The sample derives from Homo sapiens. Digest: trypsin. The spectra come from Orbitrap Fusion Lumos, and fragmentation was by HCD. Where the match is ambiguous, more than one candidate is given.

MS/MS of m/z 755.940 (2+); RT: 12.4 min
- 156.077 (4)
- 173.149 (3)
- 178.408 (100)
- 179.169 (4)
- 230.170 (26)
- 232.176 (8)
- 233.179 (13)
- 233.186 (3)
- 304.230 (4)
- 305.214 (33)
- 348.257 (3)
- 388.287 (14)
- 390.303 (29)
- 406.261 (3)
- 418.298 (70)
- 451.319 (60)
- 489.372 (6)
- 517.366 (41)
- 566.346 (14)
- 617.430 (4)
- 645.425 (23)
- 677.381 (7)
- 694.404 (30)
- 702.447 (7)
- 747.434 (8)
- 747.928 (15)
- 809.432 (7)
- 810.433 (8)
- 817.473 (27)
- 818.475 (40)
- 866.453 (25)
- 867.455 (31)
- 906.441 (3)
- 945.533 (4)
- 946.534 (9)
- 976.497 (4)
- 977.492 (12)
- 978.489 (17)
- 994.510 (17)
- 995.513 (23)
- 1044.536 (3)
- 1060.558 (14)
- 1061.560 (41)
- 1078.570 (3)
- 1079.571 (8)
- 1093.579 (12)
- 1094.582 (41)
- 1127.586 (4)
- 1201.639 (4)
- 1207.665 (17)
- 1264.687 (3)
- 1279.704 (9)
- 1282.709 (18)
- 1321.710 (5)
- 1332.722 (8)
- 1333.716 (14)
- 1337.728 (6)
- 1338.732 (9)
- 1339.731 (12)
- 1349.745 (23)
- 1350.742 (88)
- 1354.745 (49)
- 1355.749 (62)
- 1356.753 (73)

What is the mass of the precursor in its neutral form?
With 1.00728 as the proton mass, (m/z − 1.00728) × 2 = 1509.865 Da.

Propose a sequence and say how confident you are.
[TMTpro]-LVQGDQDK[TMTpro] (prob. 99%)

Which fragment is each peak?
305.214 is tag ion, 390.303 is a1, 418.298 is b1, 451.319 is y1, 489.372 is a2, 517.366 is b2, 566.346 is y2, 617.430 is a3, 645.425 is b3, 677.381 is y3-NH3, 694.404 is y3, 702.447 is b4, 809.432 is y4, 817.473 is b5, 866.453 is y5, 945.533 is b6, 976.497 is y6-H2O, 977.492 is y6-NH3, 994.510 is y6, 1060.558 is b7, 1093.579 is y7

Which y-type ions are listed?
y1, y2, y3, y4, y5, y6 and y7.

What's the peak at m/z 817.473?
m/z 817.473 corresponds to b5, i.e. the first 5 residues (LVQGD), charge 1+.